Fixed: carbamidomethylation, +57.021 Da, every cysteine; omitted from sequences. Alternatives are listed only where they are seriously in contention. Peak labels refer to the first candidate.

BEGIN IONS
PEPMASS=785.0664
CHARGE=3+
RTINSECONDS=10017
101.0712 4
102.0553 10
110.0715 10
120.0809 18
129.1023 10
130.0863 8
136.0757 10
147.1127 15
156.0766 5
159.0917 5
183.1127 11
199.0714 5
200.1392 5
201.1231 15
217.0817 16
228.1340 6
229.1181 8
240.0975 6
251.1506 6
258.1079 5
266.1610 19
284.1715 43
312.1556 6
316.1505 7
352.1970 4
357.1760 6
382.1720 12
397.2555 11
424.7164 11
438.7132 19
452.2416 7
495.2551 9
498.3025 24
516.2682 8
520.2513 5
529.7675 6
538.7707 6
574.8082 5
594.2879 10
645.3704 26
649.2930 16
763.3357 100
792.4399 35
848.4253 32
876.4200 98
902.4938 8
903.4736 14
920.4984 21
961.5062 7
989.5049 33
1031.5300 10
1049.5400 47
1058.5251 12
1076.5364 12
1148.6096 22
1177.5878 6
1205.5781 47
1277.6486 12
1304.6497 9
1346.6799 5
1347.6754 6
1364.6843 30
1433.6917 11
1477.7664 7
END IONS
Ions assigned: immonium Q 101.07; immonium E 102.06; immonium H 110.07; immonium F 120.08; y1-H2O+ 129.10; y1-NH3+ 130.09; y1+ 147.11; internal-LS-H2O 183.11; internal-SE-H2O 199.07; internal-NI-CO 200.14; internal-LS 201.12; internal-SE 217.08; internal-NI 228.13; internal-EV 229.12; internal-EQ-H2O 240.10; internal-IH 251.15; internal-EQ 258.11; y2-H2O+ 266.16; y2+ 284.17; internal-SEV 316.15; internal-TIH 352.20; internal-ENI 357.18; b6++ 382.17; y3+ 397.26; b7++ 438.71; y7-NH3++ 452.24; b8++ 495.26; y4+ 498.30; y8-H2O++ 516.27; b4+ 520.25; b9-H2O++ 529.77; b9++ 538.77; y9++ 574.81; b10-H2O++ 594.29; y5+ 645.37; b5+ 649.29; b6+ 763.34; y6+ 792.44; a7+ 848.43; b7+ 876.42; y7-H2O+ 902.49; y7-NH3+ 903.47; y7+ 920.50; a8+ 961.51; b8+ 989.50; y8-H2O+ 1031.53; y8+ 1049.54; b9-H2O+ 1058.53; b9+ 1076.54; y9+ 1148.61; a10+ 1177.59; b10+ 1205.58; y10+ 1277.65; b11+ 1304.65; y11-H2O+ 1346.68; y11-H2O+ 13C 1347.68; y11+ 1364.68; b12+ 1433.69; y12+ 1477.77
Interpretation: TRDFENILSEVEQFFTIHK
Conf.: very strong
Chemical formula: C107H161N27O33; Monoisotopic mass: 2352.1750 Da; Error: +1.0 ppm; Share of listed intensity explained: 96%; Bonds covered: 15 of 18; Observed mass: 2352.177 Da; Stretches of unproven order: T1-F4

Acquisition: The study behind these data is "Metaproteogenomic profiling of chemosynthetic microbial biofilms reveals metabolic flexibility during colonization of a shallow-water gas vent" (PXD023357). Experimental condition: organism: microbial mat metagenome (Epsilon- and Gammaproteobacteria); material: filamentous microbial biofilm; setting: shallow-water marine gas vent, about 3 m depth; extract: total protein, Laemmli buffer and urea, in-gel trypsin digest; method: label-free nanoLC-MS/MS, C18, Q Exactive HF, data-dependent acquisition. Digestion protease: trypsin.